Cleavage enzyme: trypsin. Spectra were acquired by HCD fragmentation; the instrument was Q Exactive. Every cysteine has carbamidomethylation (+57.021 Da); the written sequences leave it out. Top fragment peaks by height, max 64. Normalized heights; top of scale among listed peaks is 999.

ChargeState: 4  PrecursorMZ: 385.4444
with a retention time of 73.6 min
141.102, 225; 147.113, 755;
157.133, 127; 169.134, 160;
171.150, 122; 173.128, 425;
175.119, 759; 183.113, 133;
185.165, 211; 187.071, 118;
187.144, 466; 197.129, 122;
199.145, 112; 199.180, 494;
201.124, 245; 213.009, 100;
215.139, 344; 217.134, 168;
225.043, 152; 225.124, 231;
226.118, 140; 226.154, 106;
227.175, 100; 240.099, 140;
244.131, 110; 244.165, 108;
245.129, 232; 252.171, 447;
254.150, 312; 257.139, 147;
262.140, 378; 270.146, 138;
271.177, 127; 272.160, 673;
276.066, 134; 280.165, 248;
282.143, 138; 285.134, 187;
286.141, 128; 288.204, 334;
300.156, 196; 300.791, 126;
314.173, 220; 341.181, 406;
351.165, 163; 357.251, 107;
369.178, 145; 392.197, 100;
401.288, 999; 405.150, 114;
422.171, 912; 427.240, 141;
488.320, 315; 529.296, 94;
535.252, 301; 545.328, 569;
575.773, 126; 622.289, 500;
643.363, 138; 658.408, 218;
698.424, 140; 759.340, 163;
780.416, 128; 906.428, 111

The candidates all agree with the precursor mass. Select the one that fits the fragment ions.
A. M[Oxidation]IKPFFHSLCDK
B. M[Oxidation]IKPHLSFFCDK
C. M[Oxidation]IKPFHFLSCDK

Selected: A, M[Oxidation]IKPFFHSLCDK. Matches (b and y ions) = 9 for A, 4 for B and 6 for C.

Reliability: 99%
Peak annotations: [(422.171, "y3"), (147.113, "y1"), (622.289, "y5"), (262.140, "y2"), (535.252, "y4"), (759.340, "y6"), (780.416, "b6"), (575.773, "y9++"), (197.129, "b2-CH4SO"), (405.150, "y3-NH3"), (906.428, "y7"), (244.131, "y2-H2O"), (392.197, "int(PFF)")]